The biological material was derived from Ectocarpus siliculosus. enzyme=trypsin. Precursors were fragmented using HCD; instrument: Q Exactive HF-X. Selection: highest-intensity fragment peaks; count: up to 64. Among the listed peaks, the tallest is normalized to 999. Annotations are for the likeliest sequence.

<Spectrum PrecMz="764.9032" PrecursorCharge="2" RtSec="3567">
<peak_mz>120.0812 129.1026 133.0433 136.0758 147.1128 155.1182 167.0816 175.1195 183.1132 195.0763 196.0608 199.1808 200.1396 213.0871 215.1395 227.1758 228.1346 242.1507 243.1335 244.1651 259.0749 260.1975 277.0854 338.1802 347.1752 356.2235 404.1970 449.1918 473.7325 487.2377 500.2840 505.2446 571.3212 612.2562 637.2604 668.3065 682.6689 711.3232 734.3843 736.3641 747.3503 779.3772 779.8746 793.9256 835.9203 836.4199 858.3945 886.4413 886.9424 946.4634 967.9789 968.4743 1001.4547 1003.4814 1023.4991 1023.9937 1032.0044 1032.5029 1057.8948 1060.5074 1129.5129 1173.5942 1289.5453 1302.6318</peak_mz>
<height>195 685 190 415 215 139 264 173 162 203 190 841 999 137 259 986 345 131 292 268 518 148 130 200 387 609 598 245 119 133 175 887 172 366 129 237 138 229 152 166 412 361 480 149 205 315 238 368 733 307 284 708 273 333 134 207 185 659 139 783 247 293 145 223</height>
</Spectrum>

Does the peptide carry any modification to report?
None.

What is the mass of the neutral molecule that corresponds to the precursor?
Take the m/z, subtract 1.00728, multiply what remains by 2, and you get 1527.792 Da.

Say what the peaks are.
147.1128 [y_1], 244.1651 [y_2], 500.2840 [y_5], 571.3212 [y_6], 734.3843 [y_7], 946.4634 [y_9], 473.7325 [y_9^2], 1003.4814 [y_10], 1060.5074 [y_11], 1173.5942 [y_12], 1302.6318 [y_13], 227.1758 [b_2], 129.1026 [y_1-H2O], 199.1808 [a_2], 228.1346 [int. LGG], 136.0758 [immonium Y]

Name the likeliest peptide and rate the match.
ILELGGPDYAANAPK (secure)

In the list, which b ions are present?
b2.

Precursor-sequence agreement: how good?
Theoretical m/z 764.9039; mass error -1.0 ppm.